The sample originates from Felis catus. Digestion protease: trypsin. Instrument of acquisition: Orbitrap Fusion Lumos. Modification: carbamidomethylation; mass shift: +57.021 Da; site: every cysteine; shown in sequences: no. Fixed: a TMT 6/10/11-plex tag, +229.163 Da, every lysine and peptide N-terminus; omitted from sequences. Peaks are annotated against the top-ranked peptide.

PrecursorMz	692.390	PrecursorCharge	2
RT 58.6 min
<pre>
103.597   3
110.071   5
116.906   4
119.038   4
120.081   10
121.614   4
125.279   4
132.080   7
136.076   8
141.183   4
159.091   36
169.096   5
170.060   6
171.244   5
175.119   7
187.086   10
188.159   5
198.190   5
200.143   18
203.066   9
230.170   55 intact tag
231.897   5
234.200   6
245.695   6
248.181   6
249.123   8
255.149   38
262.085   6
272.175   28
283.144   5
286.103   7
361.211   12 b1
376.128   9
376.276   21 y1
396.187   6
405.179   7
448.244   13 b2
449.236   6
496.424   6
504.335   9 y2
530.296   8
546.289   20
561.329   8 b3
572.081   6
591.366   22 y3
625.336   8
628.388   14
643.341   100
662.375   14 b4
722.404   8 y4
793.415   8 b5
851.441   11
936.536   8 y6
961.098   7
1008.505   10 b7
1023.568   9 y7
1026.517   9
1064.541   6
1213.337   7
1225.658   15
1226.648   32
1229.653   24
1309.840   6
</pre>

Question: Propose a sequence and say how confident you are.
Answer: MSLTMSQK
Certainty: 0.99

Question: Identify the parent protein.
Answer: NADH-ubiquinone oxidoreductase chain 5 (MT-ND5, P48921), residues 540 to 547; number of other genes with the same peptide: 1.

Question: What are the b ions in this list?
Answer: b1, b2, b3, b4, b5 and b7.

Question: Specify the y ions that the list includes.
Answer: y1, y2, y3, y4, y6 and y7.